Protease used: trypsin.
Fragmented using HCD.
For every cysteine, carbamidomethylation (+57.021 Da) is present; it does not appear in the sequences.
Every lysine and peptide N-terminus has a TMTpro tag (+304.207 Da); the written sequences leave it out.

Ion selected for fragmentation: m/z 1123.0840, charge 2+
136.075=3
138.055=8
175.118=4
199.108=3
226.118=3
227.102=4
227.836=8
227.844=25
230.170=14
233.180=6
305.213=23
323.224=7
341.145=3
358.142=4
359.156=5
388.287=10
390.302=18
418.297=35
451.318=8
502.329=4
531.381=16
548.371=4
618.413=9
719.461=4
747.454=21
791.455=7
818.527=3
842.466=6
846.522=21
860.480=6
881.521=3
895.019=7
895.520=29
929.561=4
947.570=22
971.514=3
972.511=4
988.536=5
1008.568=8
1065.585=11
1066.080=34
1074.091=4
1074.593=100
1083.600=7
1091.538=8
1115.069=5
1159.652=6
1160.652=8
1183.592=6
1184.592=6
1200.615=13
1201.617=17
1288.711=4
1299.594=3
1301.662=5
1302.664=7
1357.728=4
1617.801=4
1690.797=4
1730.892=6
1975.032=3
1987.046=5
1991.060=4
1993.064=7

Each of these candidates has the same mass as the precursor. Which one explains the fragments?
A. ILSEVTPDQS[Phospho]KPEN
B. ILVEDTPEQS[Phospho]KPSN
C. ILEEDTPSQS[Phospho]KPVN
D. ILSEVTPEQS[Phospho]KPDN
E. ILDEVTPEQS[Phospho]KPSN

A - ILSEVTPDQS[Phospho]KPEN.

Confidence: high, 99%
Ions assigned: cleaved tag at 305.21, y3-H2O at 341.15, y3 at 359.16, a1 at 390.30, b1 at 418.30, b2 at 531.38, b3 at 618.41, a4 at 719.46, b4 at 747.45, y4 at 791.46, a5 at 818.53, b5 at 846.52, y5-H3PO4 at 860.48, b11-H3PO4²⁺ at 895.02, b6-H2O at 929.56, b6 at 947.57, y6-H3PO4 at 988.54, parent-H3PO4²⁺ at 1074.09, b8 at 1159.65, b8 M+1 at 1160.65, y8-H3PO4 at 1200.62, y8-H3PO4 M+1 at 1201.62, y9-H3PO4 at 1301.66, y9-H3PO4 M+1 at 1302.66